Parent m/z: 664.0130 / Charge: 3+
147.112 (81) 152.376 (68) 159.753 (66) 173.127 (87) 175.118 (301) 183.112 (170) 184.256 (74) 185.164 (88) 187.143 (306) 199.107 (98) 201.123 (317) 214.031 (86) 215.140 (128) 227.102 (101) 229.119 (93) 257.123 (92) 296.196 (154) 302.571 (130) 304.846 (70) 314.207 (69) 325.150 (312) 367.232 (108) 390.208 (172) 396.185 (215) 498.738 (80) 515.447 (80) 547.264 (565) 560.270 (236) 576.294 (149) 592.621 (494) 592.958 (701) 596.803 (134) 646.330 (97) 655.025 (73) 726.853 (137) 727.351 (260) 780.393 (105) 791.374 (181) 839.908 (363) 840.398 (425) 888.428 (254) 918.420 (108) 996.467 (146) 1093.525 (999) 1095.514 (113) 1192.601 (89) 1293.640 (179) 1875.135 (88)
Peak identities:
  175.12 y1
  201.12 a2
  229.12 b2
  257.12 internal-NAA
  296.20 internal-VIT-H2O
  314.21 internal-VIT
  325.15 b3-H2O
  390.21 y3
  396.19 b4-H2O
  498.74 y8 2+
  547.26 y9 2+
  596.80 y10 2+
  780.39 y6
  996.47 y8
  1093.53 y9
  1192.60 y10
  1293.64 y11
Assignment: EVNAAVITVPTDFKDSQR
ID confidence: 90%
Elemental formula: C86H140N24O30
Monoisotopic mass: 1989.0167 Da
Error: +0.2 ppm
Intensity explained: 43%
Bond coverage: 8 of 17
From protein: Uncharacterized protein (ASPBRDRAFT_123590, A0A1L9ULY6)
Protein's organism: Aspergillus brasiliensis
Residues whose order the peaks leave open: E1-V2, N3-I7, T11-D12, F13-D15, S16-Q17

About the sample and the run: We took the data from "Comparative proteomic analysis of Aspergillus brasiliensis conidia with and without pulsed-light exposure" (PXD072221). Sample species: Aspergillus brasiliensis CBS 101740. Sample details: strain: CBS 101740; material: conidia; treatment: untreated control; dose: 0 J/cm2. Digestion of the proteins employed trypsin. Acquisition instrument: Q Exactive HF.